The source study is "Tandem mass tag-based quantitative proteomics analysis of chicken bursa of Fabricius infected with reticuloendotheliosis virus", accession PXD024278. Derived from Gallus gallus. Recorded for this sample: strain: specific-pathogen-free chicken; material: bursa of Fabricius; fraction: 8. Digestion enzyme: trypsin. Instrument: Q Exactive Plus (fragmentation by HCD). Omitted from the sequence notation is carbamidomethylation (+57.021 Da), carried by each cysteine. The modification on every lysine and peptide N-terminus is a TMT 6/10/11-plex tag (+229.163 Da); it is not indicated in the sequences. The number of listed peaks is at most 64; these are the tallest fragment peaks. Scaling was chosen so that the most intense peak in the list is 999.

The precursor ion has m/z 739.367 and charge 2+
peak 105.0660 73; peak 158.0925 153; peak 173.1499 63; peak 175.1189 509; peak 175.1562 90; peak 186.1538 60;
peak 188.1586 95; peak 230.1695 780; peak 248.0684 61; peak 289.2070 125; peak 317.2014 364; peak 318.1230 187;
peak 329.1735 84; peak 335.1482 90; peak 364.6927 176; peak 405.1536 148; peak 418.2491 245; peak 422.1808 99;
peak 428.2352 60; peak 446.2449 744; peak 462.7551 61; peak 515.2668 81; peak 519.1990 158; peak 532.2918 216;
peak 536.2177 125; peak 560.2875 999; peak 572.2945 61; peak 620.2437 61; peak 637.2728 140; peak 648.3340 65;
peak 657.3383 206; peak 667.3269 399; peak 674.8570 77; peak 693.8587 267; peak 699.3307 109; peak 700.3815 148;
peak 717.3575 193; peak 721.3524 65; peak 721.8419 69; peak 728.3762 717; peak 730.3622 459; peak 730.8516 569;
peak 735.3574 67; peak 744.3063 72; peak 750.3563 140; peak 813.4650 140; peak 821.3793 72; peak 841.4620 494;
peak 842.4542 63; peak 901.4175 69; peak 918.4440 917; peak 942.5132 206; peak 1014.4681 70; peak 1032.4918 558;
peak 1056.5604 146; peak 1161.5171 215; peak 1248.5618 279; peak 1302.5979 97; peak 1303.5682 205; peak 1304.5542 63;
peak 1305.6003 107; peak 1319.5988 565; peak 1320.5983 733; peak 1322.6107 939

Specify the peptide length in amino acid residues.
The peptide has 11 residues.

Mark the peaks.
175.12: y1 +R | 335.15: y2 +C | 422.18: y3 +S | 536.22: y4 +N | 637.27: y5 +T | 750.36: y6 +L | 918.44: y8 +PA | 1032.49: y9 +N | 1161.52: y10 +E | 317.20: b1 +S | 446.24: b2 +E | 560.29: b3 +N | 657.34: b4 +P | 728.38: b5 +A | 841.46: b6 +L | 942.51: b7 +T | 1056.56: b8 +N | 158.09: y1-NH3 | 318.12: y2-NH3 | 405.15: y3-NH3 | 519.20: y4-NH3 | 620.24: y5-NH3 | 901.42: y8-NH3 | 1014.47: y9-H2O | 428.24: b2-H2O | 289.21: a1 | 418.25: a2 | 532.29: a3 | 700.38: a5 | 813.47: a6 | 730.36: p-H2O++ | 730.85: p-NH3++ | 248.07: int(SC) | 230.17: cleaved tag

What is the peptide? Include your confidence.
SENPALTNSCR
Confidence: 99%

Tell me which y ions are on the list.
y1, y2, y3, y4, y5, y6, y8, y9 and y10.

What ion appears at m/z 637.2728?
The annotation at m/z 637.2728 is y5, which stands for the last 5 residues (TNSCR), charge 1+.

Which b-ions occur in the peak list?
b1, b2, b3, b4, b5, b6, b7 and b8.